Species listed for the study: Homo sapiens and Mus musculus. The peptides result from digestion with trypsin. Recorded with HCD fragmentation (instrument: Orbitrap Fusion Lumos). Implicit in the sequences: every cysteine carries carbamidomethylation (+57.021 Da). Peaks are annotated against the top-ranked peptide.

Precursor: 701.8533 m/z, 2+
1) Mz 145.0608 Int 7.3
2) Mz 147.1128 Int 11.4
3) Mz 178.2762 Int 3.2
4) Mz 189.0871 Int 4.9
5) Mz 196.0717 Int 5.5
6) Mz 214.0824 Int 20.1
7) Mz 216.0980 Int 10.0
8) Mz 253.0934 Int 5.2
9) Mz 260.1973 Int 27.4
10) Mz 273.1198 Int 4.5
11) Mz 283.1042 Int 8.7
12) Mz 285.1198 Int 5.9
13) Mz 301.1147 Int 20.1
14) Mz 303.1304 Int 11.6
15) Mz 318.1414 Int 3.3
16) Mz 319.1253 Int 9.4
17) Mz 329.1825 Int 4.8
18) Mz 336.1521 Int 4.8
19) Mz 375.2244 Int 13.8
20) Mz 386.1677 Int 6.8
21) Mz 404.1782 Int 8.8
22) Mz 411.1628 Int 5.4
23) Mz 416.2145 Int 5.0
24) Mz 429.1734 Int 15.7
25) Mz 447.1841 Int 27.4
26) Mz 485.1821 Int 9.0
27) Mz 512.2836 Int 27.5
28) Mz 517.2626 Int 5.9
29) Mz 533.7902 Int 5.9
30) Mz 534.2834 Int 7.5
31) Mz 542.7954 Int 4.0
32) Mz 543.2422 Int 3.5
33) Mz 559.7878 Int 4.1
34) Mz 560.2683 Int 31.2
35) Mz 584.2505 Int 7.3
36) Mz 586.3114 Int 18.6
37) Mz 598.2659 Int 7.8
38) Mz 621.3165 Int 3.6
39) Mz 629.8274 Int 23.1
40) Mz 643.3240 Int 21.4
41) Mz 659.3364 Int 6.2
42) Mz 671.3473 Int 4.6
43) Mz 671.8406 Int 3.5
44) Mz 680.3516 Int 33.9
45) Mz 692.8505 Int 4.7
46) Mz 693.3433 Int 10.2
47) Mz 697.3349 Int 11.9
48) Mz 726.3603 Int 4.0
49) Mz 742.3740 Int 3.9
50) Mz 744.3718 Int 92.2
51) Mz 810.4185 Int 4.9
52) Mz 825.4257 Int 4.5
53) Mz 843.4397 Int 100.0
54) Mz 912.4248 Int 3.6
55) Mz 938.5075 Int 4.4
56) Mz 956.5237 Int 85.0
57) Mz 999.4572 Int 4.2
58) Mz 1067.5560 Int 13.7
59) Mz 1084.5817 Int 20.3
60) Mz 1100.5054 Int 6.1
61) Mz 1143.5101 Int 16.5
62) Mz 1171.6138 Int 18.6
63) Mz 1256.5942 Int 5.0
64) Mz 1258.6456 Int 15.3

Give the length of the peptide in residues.
The peptide has 12 residues.

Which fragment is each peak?
y1: 147.1128
y2: 260.1973
y3: 375.2244
y4: 512.2836
y5: 643.3240
y6: 744.3718
y7: 843.4397
y8: 956.5237
y9: 1084.5817
y9^2: 542.7954
y10: 1171.6138
y10^2: 586.3114
y11: 1258.6456
y11^2: 629.8274
b1: 145.0608
b3: 319.1253
b4: 447.1841
b5: 560.2683
b6: 659.3364
b10: 1143.5101
b11: 1256.5942
y6-18: 726.3603
y7-18: 825.4257
y8-18: 938.5075
y9-17: 1067.5560
y9-18^2: 533.7902
y9-17^2: 534.2834
y11-17^2: 621.3165
b2-18: 214.0824
b3-18: 301.1147
b4-18: 429.1734
b5-17: 543.2422
b7-18: 742.3740
parent-18^2: 692.8505
parent-17^2: 693.3433
int SQ: 216.0980
int HD: 253.0934
int SSQ-18: 285.1198
int SSQ: 303.1304
int SQL: 329.1825
int SSQL: 416.2145
int TMHD: 485.1821

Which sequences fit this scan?
[Carbamyl]-TSSQLVTMHDLK
Match probability: 0.90

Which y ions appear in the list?
y1, y2, y3, y4, y5, y6, y7, y8, y9, y10 and y11.

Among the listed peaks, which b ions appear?
b1, b3, b4, b5, b6, b10 and b11.